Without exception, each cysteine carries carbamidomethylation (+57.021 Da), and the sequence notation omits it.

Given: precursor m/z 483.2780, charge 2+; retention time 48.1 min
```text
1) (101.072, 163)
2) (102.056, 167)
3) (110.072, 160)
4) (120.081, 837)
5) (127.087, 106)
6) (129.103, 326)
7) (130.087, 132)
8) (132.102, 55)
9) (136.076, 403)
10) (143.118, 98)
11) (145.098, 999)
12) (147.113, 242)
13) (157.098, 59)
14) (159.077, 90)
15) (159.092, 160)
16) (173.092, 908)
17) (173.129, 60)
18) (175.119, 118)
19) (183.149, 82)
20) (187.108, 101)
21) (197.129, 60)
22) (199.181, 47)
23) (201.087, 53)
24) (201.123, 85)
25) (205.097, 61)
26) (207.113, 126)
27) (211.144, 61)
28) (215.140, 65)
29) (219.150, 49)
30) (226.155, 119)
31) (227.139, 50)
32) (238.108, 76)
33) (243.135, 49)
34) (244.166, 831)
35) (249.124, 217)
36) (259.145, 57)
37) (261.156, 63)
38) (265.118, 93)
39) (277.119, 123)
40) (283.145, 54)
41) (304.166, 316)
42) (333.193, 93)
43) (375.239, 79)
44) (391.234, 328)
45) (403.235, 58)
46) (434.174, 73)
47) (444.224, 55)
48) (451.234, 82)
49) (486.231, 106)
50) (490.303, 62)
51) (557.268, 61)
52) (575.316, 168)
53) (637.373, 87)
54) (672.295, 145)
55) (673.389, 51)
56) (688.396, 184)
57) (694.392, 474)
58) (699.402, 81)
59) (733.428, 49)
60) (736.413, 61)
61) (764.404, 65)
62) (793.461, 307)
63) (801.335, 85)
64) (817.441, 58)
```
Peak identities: 147.113 y1 +K | 244.166 y2 +P | 391.234 y3 +F | 490.303 y4 +V | 637.373 y5 +F | 694.392 y6 +G | 793.461 y7 +V | 173.092 b2 +TA | 575.316 b6 | 129.103 y1-H2O | 130.087 y1-NH3 | 226.155 y2-H2O | 227.139 y2-NH3 | 145.098 a2 | 157.098 internal VG | 205.097 internal GF | 304.166 internal VGF | 403.235 internal VGFV | 451.234 internal GFVF | 120.081 Imm-F
Proposed sequence: TAVGFVFPK (high)
Mods: none; Formula: C48H72N10O11; Monoisotopic mass: 964.5382 Da; Backbone bonds with an ion: 7 of 8; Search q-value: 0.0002

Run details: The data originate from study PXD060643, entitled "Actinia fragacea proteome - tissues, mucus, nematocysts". Biological source: Actinia fragacea. Conditions of this sample: extract: SDT buffer protein extract, trypsin digest. The proteins had been digested by trypsin. Spectra were recorded on Q Exactive HF using HCD fragmentation.